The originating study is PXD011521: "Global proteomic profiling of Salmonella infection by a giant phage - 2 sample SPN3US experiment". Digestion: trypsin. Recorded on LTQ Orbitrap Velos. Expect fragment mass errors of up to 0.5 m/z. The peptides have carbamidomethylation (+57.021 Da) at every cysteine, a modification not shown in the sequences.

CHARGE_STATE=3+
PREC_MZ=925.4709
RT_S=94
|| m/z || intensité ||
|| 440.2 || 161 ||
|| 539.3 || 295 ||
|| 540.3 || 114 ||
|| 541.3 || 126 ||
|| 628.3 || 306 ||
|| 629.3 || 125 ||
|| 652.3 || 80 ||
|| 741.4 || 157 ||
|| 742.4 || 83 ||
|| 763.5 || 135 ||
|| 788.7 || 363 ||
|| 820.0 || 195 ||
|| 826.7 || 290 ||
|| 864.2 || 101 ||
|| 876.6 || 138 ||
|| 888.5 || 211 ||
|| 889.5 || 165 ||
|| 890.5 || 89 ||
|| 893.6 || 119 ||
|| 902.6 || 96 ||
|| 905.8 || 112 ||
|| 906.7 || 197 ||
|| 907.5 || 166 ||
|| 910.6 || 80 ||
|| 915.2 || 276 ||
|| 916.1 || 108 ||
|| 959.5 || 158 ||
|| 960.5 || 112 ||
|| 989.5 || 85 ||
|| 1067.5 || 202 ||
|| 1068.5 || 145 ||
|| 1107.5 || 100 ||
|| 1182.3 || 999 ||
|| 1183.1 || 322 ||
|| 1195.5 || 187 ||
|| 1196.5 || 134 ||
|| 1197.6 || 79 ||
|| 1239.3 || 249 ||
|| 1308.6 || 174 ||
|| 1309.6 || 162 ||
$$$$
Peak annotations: 763.5 [y14^2+], 820.0 [y15^2+], 876.6 [y16^2+], 989.5 [y18^2+], 1182.3 [y21^2+], 788.7 [y21^3+], 1239.3 [y22^2+], 826.7 [y22^3+], 864.2 [y23^3+], 652.3 [b6-NH3]
Candidate: ALLNPCQLLLLDEPAASLDAHSEQR
Match confidence: 90%
Chemical formula: C119H196N34O40S; Monoisotopic mass: 2773.4069 Da; Backbone bonds with an ion: 7 of 24; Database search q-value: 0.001; Order taken from the database: A1-L2, P5-Q7, D12-R25